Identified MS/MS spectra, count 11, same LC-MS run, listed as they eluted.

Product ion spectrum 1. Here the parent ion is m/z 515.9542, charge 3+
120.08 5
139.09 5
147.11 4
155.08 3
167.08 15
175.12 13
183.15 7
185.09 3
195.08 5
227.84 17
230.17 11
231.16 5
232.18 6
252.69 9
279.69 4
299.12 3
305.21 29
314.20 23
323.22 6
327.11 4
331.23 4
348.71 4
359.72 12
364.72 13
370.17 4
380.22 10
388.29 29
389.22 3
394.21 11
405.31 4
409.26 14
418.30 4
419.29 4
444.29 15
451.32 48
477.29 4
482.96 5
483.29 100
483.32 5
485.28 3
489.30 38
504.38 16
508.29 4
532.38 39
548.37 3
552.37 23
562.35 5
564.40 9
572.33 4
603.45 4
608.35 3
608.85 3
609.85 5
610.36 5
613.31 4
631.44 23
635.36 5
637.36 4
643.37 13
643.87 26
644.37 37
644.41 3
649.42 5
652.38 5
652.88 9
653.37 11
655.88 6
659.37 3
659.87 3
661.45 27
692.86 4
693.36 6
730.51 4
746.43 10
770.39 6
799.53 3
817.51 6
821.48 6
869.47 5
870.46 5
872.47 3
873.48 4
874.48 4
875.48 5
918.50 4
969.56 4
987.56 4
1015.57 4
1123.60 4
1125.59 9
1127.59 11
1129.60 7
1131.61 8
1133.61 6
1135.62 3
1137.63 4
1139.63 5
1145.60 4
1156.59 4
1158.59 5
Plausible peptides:
1) (tmtpro)-RPS(ph)C(cam)PLK(tmtpro)	0.99
Molecular formula: C52[13C]14H115N14[15N]4O19PS | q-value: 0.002
Labelled peaks:
ion	m/z
parent-H3PO4+++	483.29
y1	451.32
intact tag	305.21
y3	661.45
b3-H3PO4++	314.20
b4-H3PO4++	394.21
y2	564.40
y4	821.48
b1++	231.16
y6-H3PO4	987.56
b2++	279.69
y3++	331.23

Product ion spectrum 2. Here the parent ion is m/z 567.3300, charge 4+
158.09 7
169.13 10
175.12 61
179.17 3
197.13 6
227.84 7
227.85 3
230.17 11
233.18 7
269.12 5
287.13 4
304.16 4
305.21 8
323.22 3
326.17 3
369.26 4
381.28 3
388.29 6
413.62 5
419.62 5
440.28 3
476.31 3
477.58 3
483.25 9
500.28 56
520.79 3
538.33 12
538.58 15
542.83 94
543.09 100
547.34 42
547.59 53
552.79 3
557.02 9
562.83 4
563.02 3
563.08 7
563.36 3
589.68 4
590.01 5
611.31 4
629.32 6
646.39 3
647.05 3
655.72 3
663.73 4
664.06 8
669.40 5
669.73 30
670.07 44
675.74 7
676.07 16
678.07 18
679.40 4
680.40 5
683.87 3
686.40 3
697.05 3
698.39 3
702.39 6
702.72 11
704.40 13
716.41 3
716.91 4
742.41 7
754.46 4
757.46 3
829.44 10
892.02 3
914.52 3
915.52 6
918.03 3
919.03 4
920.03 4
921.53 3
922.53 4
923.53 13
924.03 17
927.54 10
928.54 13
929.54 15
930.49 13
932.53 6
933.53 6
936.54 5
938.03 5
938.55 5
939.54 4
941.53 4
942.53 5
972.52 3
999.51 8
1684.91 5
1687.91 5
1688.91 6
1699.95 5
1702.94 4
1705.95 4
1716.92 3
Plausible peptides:
1) (tmtpro)-K(tmtpro)K(tmtpro)S(ph)TSLEPVER	0.95
Molecular formula: C78[13C]21H172N19[15N]6O31P | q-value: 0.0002
Labelled peaks:
ion	m/z
parent-H3PO4++++ M+1	543.09
parent-H3PO4++++	542.83
y1	175.12
y4	500.28
b8-NH3++	924.03
b8-H2O++	923.53
y8	930.49
y7	829.44
y4-NH3	483.25
intact tag	305.21
y9-H3PO4	999.51
parent-NH3++++	563.08
y1-NH3	158.09
y6	742.41
b8++	932.53
y5	629.32
b7+++ M+1	590.01
y5-H2O	611.31
b1++	369.26
y2-NH3	287.13
y10-H3PO4++ M+1	716.91
y2	304.16
b7+++	589.68
parent-H2O++++	562.83
int EPV	326.17
y10-H3PO4++	716.41

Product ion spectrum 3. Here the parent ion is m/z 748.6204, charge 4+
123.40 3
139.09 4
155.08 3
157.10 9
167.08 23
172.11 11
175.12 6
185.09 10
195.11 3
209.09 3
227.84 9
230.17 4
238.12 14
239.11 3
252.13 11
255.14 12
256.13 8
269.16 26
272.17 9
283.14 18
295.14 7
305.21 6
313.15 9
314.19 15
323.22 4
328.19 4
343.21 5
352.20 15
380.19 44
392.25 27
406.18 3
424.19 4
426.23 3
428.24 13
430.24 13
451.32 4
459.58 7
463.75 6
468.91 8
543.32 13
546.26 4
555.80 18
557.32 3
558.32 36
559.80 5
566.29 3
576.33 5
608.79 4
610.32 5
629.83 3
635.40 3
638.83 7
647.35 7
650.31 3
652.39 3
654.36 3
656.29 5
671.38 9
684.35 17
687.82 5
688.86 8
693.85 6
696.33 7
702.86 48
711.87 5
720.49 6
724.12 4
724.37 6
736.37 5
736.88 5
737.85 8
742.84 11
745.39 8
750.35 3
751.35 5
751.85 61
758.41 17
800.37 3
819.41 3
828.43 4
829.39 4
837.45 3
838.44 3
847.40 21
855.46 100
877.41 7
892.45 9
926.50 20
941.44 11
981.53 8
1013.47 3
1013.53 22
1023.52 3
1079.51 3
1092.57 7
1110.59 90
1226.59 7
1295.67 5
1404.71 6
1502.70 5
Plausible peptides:
1) (tmtpro)-SPS(ph)PPTQHTGQPPGQPSAPSQLSAPR	0.98
Molecular formula: C119[13C]7H201N36[15N]2O44P | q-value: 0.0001
Labelled peaks:
ion	m/z
y8	855.46
y11	1110.59
b11++	751.85
b11-H3PO4++	702.86
int GQPP	380.19
b3-H3PO4	558.32
b1	392.25
int PS-H2O	167.08
y10	1013.53
y9	926.50
y11++	555.80
int GQP	283.14
y7	758.41
int PSA-H2O	238.12
y4	430.24
y8++	428.24
y5	543.32
y2-NH3	255.14
int PPG	252.13
y3++	172.11
b15++	941.44
b11-H2O++	742.84
int PS	185.09
int QPS	313.15
b15-H3PO4++	892.45
int PS-CO	157.10
y2	272.17
y6	671.38
int PSA	256.13
y15++	745.39
b7-H3PO4	981.53
y11-H2O	1092.57
b10-H3PO4++	638.83
b14++	877.41
int QPS-H2O	295.14
b11-H3PO4	1404.71
y9++	463.75
parent-H3PO4++++ M+1	724.37
y1	175.12
intact tag	305.21
b9-H3PO4++	610.32
y15-NH3++	736.88
b10++	687.82
y13	1295.67
y3	343.21
b3	656.29
b11	1502.70
b8-H3PO4++	559.80
b8++	608.79
b14-H3PO4++	828.43
int QHTG	424.19
parent-H3PO4++++	724.12
b12++	800.37
int PSQL	426.23
y8-H2O	837.45
y8-NH3	838.44
int HT	239.11
int PG	155.08
int PP	195.11
b9-H2O++	650.31
b7	1079.51
y6-NH3	654.36

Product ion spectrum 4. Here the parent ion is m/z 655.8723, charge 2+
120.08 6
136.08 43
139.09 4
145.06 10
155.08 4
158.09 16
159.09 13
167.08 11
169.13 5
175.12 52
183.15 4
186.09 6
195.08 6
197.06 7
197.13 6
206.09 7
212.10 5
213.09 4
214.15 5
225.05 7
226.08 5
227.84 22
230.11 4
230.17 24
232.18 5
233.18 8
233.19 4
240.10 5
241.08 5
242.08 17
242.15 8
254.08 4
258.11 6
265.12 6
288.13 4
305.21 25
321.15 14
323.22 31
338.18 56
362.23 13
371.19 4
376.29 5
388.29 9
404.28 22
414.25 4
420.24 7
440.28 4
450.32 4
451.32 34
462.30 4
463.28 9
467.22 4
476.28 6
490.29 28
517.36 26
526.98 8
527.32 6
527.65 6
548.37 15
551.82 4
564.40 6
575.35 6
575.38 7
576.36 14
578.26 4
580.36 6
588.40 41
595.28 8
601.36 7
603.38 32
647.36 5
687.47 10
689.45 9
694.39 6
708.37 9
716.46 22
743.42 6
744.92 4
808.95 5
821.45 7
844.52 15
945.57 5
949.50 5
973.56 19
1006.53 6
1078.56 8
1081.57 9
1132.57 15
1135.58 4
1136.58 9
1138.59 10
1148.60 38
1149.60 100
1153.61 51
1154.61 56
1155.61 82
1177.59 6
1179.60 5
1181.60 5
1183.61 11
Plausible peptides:
1) (tmtpro)-GQILQEYR	0.99
Molecular formula: C52[13C]7H96N14[15N]2O17 | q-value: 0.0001
Labelled peaks:
ion	m/z
y2	338.18
y1	175.12
imm. Y	136.08
b3	603.38
b2	490.29
intact tag	305.21
b4	716.46
b6	973.56
y1-NH3	158.09
b5	844.52
y2-NH3	321.15
b1	362.23
y5	708.37
y4	595.28
y6	821.45
a3	575.38
parent-NH3++	647.36
y7	949.50
a6	945.57
a2	462.30
int LQE	371.19
y3	467.22
y4-NH3	578.26

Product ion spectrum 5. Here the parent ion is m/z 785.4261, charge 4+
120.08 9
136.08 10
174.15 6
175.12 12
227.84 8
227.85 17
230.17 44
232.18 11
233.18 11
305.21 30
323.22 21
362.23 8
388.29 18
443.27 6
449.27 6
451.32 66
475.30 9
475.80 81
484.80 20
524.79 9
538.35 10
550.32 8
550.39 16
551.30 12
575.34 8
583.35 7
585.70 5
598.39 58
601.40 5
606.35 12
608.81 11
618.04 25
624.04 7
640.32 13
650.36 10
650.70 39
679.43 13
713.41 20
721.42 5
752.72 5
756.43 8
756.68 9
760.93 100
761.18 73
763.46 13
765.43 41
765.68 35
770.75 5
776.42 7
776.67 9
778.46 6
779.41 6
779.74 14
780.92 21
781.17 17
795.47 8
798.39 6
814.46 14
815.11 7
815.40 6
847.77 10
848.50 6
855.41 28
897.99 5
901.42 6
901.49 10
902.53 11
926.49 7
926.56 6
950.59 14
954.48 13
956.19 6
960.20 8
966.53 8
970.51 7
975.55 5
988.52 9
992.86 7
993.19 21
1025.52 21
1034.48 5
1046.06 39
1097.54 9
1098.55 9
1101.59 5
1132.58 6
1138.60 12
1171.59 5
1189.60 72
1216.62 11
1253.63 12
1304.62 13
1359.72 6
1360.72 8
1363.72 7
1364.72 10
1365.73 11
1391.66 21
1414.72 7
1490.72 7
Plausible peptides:
1) (tmtpro)-GSK(tmtpro)S(ph)PAK(tmtpro)VSDGGSSSTDFK(tmtpro)	0.99
Molecular formula: C108[13C]28H225N26[15N]8O46P | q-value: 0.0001
Labelled peaks:
ion	m/z
parent-H3PO4++++	760.93
b4-H3PO4++	475.80
parent-H3PO4++++ M+1	761.18
y9	1189.60
y1	451.32
y2	598.39
b10+++	650.70
y15++	1046.06
intact tag	305.21
y11	1391.66
parent-H2O++++	780.92
y3	713.41
parent-NH3++++	781.17
b4-H3PO4	950.59
y4	814.46
y10	1304.62
int PAK(tmtpro)VSD	902.53
y5	901.49
b17+++	847.77
b4++	524.79
imm. F	120.08
y6	988.52
b1	362.23
b10-H2O++	966.53
b7+++	550.32
y12	1490.72
b8+++	583.35
y6-H2O	970.51
y18+++	926.49
b2	449.27
y8	1132.58
b10-H3PO4++	926.56
int PAK(tmtpro)	601.40
y9-H2O	1171.59
b10++	975.55

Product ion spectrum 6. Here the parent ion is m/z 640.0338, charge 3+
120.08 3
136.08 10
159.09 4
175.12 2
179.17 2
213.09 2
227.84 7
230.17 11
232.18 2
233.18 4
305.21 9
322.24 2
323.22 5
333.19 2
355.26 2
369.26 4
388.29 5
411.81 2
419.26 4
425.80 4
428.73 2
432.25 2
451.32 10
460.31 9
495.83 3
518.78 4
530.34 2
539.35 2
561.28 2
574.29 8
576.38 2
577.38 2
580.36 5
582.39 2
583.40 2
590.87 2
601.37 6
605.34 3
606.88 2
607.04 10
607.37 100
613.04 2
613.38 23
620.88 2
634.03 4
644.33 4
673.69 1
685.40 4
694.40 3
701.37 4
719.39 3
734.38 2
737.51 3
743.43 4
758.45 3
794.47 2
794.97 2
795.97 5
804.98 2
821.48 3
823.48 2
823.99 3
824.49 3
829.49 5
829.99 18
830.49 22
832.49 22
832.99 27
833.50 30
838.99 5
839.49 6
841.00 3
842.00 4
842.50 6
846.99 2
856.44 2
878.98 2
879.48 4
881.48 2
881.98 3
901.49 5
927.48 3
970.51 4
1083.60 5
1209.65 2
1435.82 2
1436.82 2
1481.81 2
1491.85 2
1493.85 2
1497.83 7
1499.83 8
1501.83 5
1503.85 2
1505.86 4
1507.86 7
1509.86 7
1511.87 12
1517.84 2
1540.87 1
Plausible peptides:
1) (tmtpro)-K(tmtpro)LS(ph)ASYEK(tmtpro)	0.85
Molecular formula: C65[13C]21H144N13[15N]6O26P
Labelled peaks:
ion	m/z
parent-H3PO4+++	607.37
imm. Y	136.08
y1	451.32
intact tag	305.21
b3-H3PO4++	460.31
y2	580.36
y7-H3PO4	1083.60
y5	901.49
b1++	369.26
y6-H3PO4	970.51
y3	743.43
b2++	425.80
b7-H3PO4++	685.40
parent-H2O+++	634.03
b1	737.51
b4-H3PO4++	495.83
b5-H3PO4++	539.35
b6-H3PO4++	620.88
b7++	734.38

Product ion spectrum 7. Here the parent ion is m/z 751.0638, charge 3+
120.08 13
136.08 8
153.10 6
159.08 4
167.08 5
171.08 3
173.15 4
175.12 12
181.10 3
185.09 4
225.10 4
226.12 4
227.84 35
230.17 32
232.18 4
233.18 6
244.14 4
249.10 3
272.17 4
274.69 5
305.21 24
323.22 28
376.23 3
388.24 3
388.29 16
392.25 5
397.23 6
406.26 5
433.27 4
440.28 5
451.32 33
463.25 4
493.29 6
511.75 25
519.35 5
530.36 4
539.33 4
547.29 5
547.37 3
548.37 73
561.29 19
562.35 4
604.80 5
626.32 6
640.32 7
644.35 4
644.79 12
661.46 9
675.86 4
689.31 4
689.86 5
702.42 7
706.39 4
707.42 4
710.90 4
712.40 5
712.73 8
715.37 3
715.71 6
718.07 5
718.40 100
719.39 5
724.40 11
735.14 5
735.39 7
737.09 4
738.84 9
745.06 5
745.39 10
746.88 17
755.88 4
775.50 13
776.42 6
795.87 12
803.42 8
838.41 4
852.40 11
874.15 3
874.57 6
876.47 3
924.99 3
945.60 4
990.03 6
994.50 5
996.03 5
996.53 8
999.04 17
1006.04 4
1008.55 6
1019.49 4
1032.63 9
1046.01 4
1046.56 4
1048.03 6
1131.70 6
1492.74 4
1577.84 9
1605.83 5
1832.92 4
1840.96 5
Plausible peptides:
1) (tmtpro)-TSGSRC(cam)S(ph)VSAVNLPK(tmtpro)	0.99
Molecular formula: C79[13C]14H162N23[15N]4O32PS | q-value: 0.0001
Labelled peaks:
ion	m/z
parent-H3PO4+++	718.40
y2	548.37
y1	451.32
b7-H3PO4++	511.75
intact tag	305.21
b8-H3PO4++	561.29
b12-H3PO4++	746.88
y4	775.50
b12++	795.87
b9-H2O++	644.79
b13++	852.40
parent-NH3+++	745.39
y3	661.46
b11++	738.84
y7	1032.63
b13-H3PO4++	803.42
b10-H3PO4++	640.32
b2	493.29
y5	874.57
b5++	397.23
b5-NH3	776.42
y8	1131.70
b11-H3PO4++	689.86
parent-H2O+++	745.06
b13-H3PO4	1605.83
y2++	274.69
b9-H3PO4++	604.80
b1	406.26
y6	945.60
int SR	244.14
b12-H3PO4	1492.74
b10++	689.31
y2-H2O	530.36
int SA	159.08

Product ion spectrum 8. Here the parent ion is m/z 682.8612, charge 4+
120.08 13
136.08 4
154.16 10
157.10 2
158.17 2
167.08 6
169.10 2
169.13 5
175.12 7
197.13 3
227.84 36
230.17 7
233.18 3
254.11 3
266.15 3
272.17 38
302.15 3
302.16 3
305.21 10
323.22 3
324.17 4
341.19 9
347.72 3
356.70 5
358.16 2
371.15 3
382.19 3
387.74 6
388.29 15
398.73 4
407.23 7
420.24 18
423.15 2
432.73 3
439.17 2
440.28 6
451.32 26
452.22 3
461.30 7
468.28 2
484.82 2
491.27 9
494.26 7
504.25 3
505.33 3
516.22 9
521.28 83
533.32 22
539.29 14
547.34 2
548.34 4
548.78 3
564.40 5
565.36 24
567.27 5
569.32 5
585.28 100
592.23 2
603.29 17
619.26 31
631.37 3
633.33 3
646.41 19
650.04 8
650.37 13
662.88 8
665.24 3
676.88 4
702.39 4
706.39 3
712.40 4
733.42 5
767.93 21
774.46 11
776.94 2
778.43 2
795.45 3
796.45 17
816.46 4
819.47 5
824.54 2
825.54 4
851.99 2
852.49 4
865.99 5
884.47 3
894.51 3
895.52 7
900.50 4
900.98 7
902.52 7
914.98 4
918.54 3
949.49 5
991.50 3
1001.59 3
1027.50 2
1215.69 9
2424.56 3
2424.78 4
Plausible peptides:
1) (tmtpro)-DILQQVVDHLS(ph)PVSTM(ox)NK(tmtpro)	0.98
Molecular formula: C103[13C]14H197N26[15N]4O39PS | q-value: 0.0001
Labelled peaks:
ion	m/z
y1	451.32
y2	565.36
b2	533.32
b11-H3PO4++	767.93
b3	646.41
b1	420.24
b4	774.46
intact tag	305.21
y6-H2O++	491.27
b8	1215.69
b5	902.52
y4++	407.23
b14-H2O++	949.49
b10++	733.42
y3++	356.70
b13-H3PO4++	865.99
b12-H3PO4++	816.46
y2-NH3	548.34
b13++	914.98
y3	712.40
b9++	676.88
a2	505.33
b6	1001.59

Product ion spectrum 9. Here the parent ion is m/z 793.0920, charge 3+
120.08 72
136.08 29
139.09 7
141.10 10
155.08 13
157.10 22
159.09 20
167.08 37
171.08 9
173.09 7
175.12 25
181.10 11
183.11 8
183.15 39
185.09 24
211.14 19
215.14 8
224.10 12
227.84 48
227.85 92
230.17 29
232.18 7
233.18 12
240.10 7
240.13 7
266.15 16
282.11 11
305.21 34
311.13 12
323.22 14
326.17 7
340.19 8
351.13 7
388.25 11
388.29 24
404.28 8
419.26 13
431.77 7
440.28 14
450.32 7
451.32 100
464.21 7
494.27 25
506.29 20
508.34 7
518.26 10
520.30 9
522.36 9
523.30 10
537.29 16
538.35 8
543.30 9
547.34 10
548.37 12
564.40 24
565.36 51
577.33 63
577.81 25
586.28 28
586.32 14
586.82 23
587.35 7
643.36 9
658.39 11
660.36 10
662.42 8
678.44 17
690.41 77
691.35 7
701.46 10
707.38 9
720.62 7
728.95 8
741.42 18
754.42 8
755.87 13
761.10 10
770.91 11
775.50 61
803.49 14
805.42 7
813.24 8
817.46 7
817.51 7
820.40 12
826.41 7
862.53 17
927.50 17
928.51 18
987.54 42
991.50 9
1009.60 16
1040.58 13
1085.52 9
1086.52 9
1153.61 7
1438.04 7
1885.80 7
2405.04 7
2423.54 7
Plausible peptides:
1) (tmtpro)-NSAILS(ph)DPSVFSPLNK(tmtpro)	0.99
Molecular formula: C91[13C]14H172N21[15N]4O34P | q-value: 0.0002
Labelled peaks:
ion	m/z
y1	451.32
b4	690.41
imm. F	120.08
b3	577.33
y4	775.50
y2	565.36
b7-H3PO4	987.54
intact tag	305.21
b2	506.29
y5	862.53
y3	678.44
y6	1009.60
b5	803.49
b1	419.26
y4++	388.25
int PSVFS	518.26
b7 M+1	1086.52
b7	1085.52
a4	662.42
y5++	431.77

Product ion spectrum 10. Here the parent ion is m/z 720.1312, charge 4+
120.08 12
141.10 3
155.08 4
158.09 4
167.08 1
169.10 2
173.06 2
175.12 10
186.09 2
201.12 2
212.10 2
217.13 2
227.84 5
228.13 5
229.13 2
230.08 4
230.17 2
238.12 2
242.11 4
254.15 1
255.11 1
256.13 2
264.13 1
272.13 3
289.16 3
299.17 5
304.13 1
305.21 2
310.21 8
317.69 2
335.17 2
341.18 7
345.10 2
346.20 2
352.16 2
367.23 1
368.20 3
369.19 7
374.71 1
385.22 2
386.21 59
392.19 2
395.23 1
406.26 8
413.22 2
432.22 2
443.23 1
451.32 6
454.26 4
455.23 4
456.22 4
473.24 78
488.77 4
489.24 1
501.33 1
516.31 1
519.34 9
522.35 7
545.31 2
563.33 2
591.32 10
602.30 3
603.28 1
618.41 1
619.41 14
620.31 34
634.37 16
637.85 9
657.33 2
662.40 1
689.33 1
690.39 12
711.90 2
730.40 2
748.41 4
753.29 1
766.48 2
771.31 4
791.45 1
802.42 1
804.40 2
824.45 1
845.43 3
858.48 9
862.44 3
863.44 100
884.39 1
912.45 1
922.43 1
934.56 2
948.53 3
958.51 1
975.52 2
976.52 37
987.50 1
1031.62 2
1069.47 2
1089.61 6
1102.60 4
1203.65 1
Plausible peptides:
1) (ac)-AQVLHVPAPFPGTPGPAS(ph)PPAFPAK(tmtpro)	0.85
2) (ac)-AQVLHVPAPFPGT(ph)PGPASPPAFPAK(tmtpro)	0.15
Molecular formula: C127[13C]7H203N30[15N]2O36P | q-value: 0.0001
Labelled peaks (top candidate):
ion	m/z
y3	619.41
imm. F	120.08
b6	690.39
b5	591.32
b8	858.48
y3++	310.21
y2	522.35
b3	341.18
y1	451.32
b2	242.11
b10	1102.60
b4	454.26
y4	766.48
y12-H3PO4++	711.90
intact tag	305.21
y7	1031.62
a5	563.33
b7-H2O++	385.22
y6	934.56
y13-H2O++	802.42
a6	662.40
y7++	516.31

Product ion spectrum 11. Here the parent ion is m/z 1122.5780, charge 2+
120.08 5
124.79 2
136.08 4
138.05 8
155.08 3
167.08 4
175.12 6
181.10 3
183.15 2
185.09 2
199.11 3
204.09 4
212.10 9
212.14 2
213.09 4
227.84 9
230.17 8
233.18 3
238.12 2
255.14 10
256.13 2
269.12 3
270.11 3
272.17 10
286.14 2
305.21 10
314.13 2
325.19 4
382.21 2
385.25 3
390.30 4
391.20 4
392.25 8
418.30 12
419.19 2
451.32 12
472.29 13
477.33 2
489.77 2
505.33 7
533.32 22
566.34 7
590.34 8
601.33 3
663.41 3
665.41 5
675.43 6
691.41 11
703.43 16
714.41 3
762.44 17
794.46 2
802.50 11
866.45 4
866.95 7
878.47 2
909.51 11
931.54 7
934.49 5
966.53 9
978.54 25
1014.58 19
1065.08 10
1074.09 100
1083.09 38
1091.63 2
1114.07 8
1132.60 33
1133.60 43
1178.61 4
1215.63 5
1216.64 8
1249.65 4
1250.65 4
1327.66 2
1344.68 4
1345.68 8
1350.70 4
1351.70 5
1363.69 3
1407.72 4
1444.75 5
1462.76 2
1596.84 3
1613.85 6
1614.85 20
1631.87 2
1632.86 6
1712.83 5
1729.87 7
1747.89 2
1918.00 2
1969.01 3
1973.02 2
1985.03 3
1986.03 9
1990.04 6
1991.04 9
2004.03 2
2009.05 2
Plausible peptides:
1) (tmtpro)-LDGLVET(ph)PTGYIESLPR	0.99
Molecular formula: C91[13C]7H160N21[15N]2O34P | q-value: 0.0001
Labelled peaks:
ion	m/z
y10 M+1	1133.60
y10	1132.60
b2	533.32
b7-H3PO4	1014.58
b4	703.43
y4	472.29
b1	418.30
b5	802.50
y2-NH3	255.14
intact tag	305.21
y2	272.17
b3	590.34
y11-H3PO4 M+1	1216.64
parent-NH3++	1114.07
b6	931.54
a2	505.33
y15-H3PO4	1613.85
a4	675.43
y1	175.12
y11-H3PO4	1215.63
y8	934.49
imm. Y	136.08
a1	390.30
y12-H3PO4	1344.68
y5	601.33
y6	714.41
y3	385.25
int PTGY	419.19
int PTG-H2O	238.12
int PTG	256.13
int DGL	286.14

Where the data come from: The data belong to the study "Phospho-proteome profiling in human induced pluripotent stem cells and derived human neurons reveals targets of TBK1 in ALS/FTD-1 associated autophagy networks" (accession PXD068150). Organism of origin: Homo sapiens. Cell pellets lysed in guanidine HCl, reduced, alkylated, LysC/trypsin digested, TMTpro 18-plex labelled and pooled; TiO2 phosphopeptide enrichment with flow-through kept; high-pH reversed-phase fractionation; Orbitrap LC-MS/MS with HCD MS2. Recorded for this sample: method: TMTpro 18-plex, Orbitrap HCD MS2. Digestion: trypsin. Fragment ions were generated by HCD.